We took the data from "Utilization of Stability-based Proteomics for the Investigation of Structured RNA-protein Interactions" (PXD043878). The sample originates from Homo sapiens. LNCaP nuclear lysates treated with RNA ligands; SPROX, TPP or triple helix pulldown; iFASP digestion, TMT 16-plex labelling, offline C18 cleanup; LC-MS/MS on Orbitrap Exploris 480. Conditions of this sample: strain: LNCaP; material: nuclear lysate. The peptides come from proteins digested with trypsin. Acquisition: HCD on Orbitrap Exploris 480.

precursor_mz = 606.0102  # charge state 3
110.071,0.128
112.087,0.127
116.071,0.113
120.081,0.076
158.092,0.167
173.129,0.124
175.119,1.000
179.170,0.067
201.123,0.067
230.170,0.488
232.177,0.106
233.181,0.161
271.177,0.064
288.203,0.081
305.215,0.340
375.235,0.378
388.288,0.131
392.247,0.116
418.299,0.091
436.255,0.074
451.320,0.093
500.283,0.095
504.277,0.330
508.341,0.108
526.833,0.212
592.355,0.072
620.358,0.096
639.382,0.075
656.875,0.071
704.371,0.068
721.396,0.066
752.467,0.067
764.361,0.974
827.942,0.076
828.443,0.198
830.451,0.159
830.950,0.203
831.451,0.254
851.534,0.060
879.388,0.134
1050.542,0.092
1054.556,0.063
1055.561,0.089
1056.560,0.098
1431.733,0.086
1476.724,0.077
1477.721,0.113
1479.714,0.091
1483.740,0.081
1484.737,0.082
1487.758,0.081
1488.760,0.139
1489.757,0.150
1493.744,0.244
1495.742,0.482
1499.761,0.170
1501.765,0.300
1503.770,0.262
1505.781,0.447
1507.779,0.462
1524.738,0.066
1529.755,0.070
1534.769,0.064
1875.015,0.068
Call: (tmtpro)-SLK(tmtpro)DMEESIR - firm, 99%
Mods: a TMTpro tag on the N-terminus and a TMTpro tag on K3
Elemental formula: C65[13C]14H136N16[15N]4O25S
Bond coverage: 8 of 9
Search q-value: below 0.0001
From protein: Glucosidase 2 subunit beta (PRKCSH, P14314)
Position in protein: 383-392
Protein's organism: Homo sapiens
Stretches of unproven order: L2-K3
Fragment assignments: 112.09 -> Imm-R-NH3 | 158.09 -> y1-NH3 | 175.12 -> y1 | 271.18 -> y2-NH3 | 288.20 -> y2 | 305.22 -> cleaved tag | 375.24 -> y3 | 392.25 -> b1 | 504.28 -> y4 | 526.83 -> b4(2+) | 592.36 -> b5(2+) | 656.88 -> b6(2+) | 704.37 -> y9-NH3(2+) | 721.40 -> b7(2+) | 764.36 -> y6 | 879.39 -> y7